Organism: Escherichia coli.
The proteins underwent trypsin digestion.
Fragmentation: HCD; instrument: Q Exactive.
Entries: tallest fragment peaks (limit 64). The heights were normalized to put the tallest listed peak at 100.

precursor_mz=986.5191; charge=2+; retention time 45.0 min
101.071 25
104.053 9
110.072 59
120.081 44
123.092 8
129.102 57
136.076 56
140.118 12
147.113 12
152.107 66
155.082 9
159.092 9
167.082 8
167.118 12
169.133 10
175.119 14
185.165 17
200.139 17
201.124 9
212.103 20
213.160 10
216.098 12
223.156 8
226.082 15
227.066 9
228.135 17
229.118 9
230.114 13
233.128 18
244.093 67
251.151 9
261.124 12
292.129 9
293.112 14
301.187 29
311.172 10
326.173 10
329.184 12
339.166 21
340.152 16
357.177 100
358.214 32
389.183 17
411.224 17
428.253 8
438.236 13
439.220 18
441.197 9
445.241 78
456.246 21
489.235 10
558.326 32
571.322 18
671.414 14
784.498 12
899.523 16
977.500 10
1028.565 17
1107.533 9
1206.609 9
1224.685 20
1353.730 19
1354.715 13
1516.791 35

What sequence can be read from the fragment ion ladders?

Precursor (2+) at m/z 986.5191: neutral mass 1971.024 Da.

y ladder from the C-terminus, baseline water + proton = 19.018:
y1 147.113: +128.095 = K
y3 301.187: +154.074 = perhaps G + P (order unknown)
y5 445.241: +144.054 = perhaps G + S (order unknown)
y6 558.326: +113.085 = L/I
y7 671.414: +113.088 = L/I
y8 784.498: +113.084 = L/I
y9 899.523: +115.025 = D
y10 1028.565: +129.042 = E
y ion 1224.685: +196.120 = perhaps P + V (order unknown)
y ion 1353.730: +129.045 = E
y ion 1516.791: +163.061 = Y
From the end of the y ladder to the whole peptide (MH+): 455.24 = a gap, not read here

For the b series, read from the N-terminus and start from a proton (1.007):
b2 244.093: +243.086 = perhaps D + Q, or E + N, or G + W (order unknown)
b3 357.177: +113.084 = L/I
b4 456.246: +99.069 = V

So far the sequence reads [243.086]LVYE[196.120]EDLLL[144.054][154.074]K, with masses in place of the unread parts. Read L as L or I.

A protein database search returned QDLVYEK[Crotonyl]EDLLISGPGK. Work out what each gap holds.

QD weighs 243.086, for the gap of 243.086.
K[Crotonyl] weighs 196.121, for the gap of 196.120.
SG weighs 144.053, for the gap of 144.054.
PG weighs 154.074, for the gap of 154.074.
Peptide mass: 1971.020 Da (calculated).

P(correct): 0.99
Annotated peaks: 101.071 (a1), 129.102 (y1-H2O), 136.076 (imm. Y), 147.113 (y1), 155.082 (internal GP), 185.165 (internal LV-CO), 201.124 (internal IS), 212.103 (internal GPG), 213.160 (internal LV), 216.098 (a2), 226.082 (b2-H2O), 227.066 (b2-NH3), 229.118 (internal DL), 244.093 (b2), 293.112 (internal YE), 301.187 (y3), 326.173 (internal EK[Crotonyl]), 329.184 (a3), 339.166 (b3-H2O), 340.152 (b3-NH3), 357.177 (b3), 428.253 (a4), 438.236 (b4-H2O), 439.220 (b4-NH3), 441.197 (internal K[Crotonyl]ED), 445.241 (y5), 456.246 (b4), 489.235 (internal YEK[Crotonyl]), 558.326 (y6), 671.414 (y7), 784.498 (y8), 899.523 (y9), 1028.565 (y10), 1224.685 (y11), 1353.730 (y12), 1516.791 (y13)